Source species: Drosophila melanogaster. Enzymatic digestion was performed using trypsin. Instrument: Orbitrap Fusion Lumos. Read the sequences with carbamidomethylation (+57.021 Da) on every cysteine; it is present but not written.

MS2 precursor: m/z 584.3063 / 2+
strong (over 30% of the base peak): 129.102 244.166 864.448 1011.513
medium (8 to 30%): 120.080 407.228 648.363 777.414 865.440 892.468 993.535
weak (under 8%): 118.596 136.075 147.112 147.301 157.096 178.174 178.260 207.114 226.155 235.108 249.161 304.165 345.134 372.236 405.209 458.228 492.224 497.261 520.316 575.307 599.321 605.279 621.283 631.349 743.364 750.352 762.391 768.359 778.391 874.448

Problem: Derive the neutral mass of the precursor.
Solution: With 1.00728 as the proton mass, (m/z − 1.00728) × 2 = 1166.598 Da.

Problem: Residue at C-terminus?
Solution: Lysine, K.

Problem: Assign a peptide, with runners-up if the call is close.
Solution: GVFSEQLYPK - very strong

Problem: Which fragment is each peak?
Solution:
120.080,imm. F
129.102,a(2)
136.075,imm. Y
147.112,y(1)
157.096,b(2)
207.114,int FS-CO
226.155,y(2)-H2O
235.108,int FS
244.166,y(2)
304.165,b(3)
405.209,int QLY
407.228,y(3)
458.228,int SEQL
497.261,y(8)-H2O++
520.316,y(4)
575.307,precursor-H2O++
631.349,y(5)-NH3
648.363,y(5)
743.364,b(7)-H2O
777.414,y(6)
864.448,y(7)
1011.513,y(8)

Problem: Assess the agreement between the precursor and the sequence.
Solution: The calculated value is m/z 584.3059, and the resulting error is +0.7 ppm.